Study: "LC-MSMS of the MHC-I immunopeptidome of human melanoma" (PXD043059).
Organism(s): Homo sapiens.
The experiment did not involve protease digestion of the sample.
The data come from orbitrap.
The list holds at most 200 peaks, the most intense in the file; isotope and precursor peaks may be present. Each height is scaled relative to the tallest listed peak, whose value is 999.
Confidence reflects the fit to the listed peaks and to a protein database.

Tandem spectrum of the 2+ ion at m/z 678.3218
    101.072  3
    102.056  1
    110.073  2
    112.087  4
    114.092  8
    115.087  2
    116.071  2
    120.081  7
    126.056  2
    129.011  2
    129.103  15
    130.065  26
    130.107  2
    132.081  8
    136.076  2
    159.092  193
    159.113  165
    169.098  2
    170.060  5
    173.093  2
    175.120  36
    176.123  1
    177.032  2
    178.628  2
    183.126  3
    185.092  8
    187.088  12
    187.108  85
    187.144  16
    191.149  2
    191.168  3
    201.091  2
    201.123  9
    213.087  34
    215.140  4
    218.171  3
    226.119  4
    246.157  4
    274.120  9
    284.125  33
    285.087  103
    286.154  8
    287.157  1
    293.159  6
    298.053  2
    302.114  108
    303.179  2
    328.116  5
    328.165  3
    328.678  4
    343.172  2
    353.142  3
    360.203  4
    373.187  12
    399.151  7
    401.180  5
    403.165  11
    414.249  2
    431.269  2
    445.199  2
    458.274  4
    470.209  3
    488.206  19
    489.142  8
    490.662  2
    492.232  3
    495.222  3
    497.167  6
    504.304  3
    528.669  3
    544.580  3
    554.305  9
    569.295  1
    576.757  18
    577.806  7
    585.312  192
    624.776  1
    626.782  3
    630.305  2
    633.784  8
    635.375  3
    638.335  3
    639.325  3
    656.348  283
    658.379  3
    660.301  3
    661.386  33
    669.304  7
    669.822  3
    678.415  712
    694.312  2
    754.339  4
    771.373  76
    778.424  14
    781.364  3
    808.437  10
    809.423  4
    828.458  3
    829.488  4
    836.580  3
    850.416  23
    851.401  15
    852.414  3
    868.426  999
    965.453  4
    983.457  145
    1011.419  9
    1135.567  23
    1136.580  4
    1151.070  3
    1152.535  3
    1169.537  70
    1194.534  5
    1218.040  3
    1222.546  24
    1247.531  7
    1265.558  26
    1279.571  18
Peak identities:
  175.120 y1+
  246.157 y2+
  360.203 y3+
  585.312 y5+
  656.348 y6+
  328.678 y6++
  771.373 y7+
  868.426 y8+
  983.457 y9+
  492.232 y9++
  1169.537 y10+
  187.108 b2+
  373.187 b3+
  343.172 y3-NH3+
  639.325 y6-NH3+
  850.416 y8-H2O+
  851.401 y8-NH3+
  965.453 y9-H2O+
  576.757 y10-NH3++
  169.098 b2-H2O+
  470.209 b4-H2O+
  159.113 a2+
  185.092 int(DP-CO)
  213.087 int(DP)
  226.119 int(PQ)
  274.120 int(WD-CO)
  284.125 int(PDA)
  286.154 int(VW)
  302.114 int(WD)
  328.116 int(DPD)
  399.151 int(DPDA)
  401.180 int(VWD)
  101.072 imm Q
  112.087 imm R-NH3
  159.092 imm W
  176.123 y1+ isotope
  287.157 int(VW) isotope
Shortlist:
  SVWDPDAPQNAR [0.99]
Modifications: none | Elemental formula: C58H86N18O20 | Error: +1.8 ppm | Matched intensity: 66% | Backbone bonds with an ion: 9 of 11 | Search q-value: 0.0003 | Protein: Protocadherin gamma-C3 (PCDHGC3, Q9UN70) | Residues: 480-491 | Observed mass: 1354.629 Da